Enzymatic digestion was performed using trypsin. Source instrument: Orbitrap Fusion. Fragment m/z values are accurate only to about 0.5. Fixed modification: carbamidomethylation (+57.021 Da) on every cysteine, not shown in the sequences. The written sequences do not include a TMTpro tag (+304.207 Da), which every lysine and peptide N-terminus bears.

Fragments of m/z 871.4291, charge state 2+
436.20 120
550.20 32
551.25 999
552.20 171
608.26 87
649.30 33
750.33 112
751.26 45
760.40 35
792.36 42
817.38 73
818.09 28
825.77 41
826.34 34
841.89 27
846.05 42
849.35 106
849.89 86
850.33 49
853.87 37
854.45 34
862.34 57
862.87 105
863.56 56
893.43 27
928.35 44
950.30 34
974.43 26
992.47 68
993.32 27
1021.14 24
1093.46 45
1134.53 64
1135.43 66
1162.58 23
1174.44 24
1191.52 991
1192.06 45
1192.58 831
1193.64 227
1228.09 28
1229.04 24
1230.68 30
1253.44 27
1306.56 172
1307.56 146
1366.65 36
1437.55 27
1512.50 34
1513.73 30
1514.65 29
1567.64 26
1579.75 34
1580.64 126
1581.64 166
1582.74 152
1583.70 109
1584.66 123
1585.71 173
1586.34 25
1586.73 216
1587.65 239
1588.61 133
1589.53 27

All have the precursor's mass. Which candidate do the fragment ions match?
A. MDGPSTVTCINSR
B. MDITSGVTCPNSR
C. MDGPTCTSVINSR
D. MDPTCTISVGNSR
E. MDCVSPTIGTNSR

Selected: A, MDGPSTVTCINSR. Matching the b and y ions to the spectrum gives 17 for A, 6 for B, 9 for C, 7 for D and 6 for E.

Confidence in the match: confident, 99%
Ion assignments:
mz,ion
551.25,b2
1191.52,y11
1306.56,y12
552.20,b2 isotope
1307.56,y12 isotope
436.20,b1
750.33,y6
849.35,y7
608.26,b3
992.47,b7
1134.53,y10
862.34,p-H2O(2+)
1093.46,b8
751.26,y6 isotope
792.36,b5
1366.65,b10
649.30,y5
993.32,b7 isotope
893.43,b6
1253.44,b9
1567.64,b12
974.43,b7-H2O
1174.44,y11-NH3